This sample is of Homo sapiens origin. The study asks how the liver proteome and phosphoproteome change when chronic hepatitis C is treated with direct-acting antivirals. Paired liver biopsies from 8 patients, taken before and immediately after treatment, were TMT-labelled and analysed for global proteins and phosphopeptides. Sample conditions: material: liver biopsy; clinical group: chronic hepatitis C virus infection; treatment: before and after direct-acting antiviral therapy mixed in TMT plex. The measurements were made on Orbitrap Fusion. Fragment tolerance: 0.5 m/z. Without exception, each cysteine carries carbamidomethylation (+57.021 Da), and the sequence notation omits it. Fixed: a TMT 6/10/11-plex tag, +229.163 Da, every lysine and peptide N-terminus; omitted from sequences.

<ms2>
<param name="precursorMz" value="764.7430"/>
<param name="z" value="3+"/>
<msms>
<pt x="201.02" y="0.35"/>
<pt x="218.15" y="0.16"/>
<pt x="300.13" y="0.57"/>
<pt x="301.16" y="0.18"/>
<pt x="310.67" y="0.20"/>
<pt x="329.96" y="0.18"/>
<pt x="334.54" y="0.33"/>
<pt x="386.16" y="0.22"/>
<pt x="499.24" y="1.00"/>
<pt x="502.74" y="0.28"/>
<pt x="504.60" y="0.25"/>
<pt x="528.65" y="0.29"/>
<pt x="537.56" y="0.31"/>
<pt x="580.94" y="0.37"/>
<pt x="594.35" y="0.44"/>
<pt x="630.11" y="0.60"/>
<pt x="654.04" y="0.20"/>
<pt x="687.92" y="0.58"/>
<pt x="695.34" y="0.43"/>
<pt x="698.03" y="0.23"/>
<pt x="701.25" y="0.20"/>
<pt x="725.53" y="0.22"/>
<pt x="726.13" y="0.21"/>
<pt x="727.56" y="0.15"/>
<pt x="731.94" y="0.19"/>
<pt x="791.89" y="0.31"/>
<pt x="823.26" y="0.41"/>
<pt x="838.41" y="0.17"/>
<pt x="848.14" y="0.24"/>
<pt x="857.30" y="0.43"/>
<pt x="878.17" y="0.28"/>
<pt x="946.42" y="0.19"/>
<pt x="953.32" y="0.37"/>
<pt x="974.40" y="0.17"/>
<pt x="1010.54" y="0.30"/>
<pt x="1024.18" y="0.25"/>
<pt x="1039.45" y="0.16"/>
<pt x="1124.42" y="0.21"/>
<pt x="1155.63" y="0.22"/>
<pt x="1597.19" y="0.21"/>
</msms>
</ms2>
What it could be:
1. RET[Phospho]LSQISDDLLIPGLGR (75%)
2. RETLS[Phospho]QISDDLLIPGLGR (25%)
Same sequence; the site is what is uncertain.
Protein match: DENN domain-containing protein 1B (DENND1B, Q6P3S1)
Taxon: Homo sapiens
Interpreted peaks, taking the likeliest candidate: y5 = 499.24; y7 = 725.53; y8 = 838.41; y9 = 953.32; y11 = 1155.63; b1 = 386.16; b6 = 1024.18; b10++ = 727.56; b14++ = 946.42; b15++ = 974.40; y6-H2O = 594.35; b3-H3PO4++ = 300.13; b7-H3PO4 = 1039.45; b12-H3PO4++ = 791.89; b17-H3PO4++ = 1010.54; prec-H3PO4+++ = 731.94